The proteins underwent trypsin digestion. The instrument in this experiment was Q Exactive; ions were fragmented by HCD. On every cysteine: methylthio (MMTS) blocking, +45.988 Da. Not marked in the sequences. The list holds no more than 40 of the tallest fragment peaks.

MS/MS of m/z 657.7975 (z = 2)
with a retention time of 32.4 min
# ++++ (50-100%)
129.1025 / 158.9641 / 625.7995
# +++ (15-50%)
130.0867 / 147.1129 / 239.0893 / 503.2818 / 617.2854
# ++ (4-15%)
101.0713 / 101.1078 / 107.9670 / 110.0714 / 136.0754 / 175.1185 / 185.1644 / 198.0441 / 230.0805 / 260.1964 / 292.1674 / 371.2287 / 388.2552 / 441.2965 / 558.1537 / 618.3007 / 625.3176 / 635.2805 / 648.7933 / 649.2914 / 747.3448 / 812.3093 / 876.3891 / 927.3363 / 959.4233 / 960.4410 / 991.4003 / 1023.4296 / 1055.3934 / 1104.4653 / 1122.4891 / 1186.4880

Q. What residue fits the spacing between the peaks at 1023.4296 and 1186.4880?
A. With a residue mass of 163.0633, tyrosine (Y) matches the gap of 163.0584.

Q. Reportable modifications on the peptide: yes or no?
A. Yes. Reportable: oxidation on M3 and deamidation on N6.

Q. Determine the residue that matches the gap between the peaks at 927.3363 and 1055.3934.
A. The observed gap, 128.0571, agrees with the residue mass of glutamine (Q), 128.0586.

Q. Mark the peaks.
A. 129.1025 y1-H2O, 625.7995 precursor-CH4SO++, 147.1129 y1, 503.2818 y4, 130.0867 y1-NH3, 260.1964 y2, 1023.4296 y8, 927.3363 b7, 649.2914 precursor-NH3++, 136.0754 imm Y, 618.3007 y5, 371.2287 y3-NH3, 1186.4880 y9, 388.2552 y3, 959.4233 y8-CH4SO, 876.3891 y7, 1122.4891 y9-CH4SO, 812.3093 b6, 101.0713 imm Q, 101.1078 a1, 1055.3934 b8, 648.7933 precursor-H2O++, 991.4003 b8-CH4SO, 747.3448 y6, 292.1674 b2

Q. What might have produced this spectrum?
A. KYM[+15.9949]EEN[+0.9840]DQLK, 99%

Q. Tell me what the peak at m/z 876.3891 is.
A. The signal at m/z 876.3891 is annotated y7: the last 7 residues (EENDQLK), charge 1+.

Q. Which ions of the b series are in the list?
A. b2, b6, b7 and b8.

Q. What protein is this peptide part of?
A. B-cell receptor-associated protein 31 (BCAP31, P51572), residues 149 to 158.

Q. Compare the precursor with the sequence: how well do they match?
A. Calculated m/z: 657.7977; error: -0.4 ppm.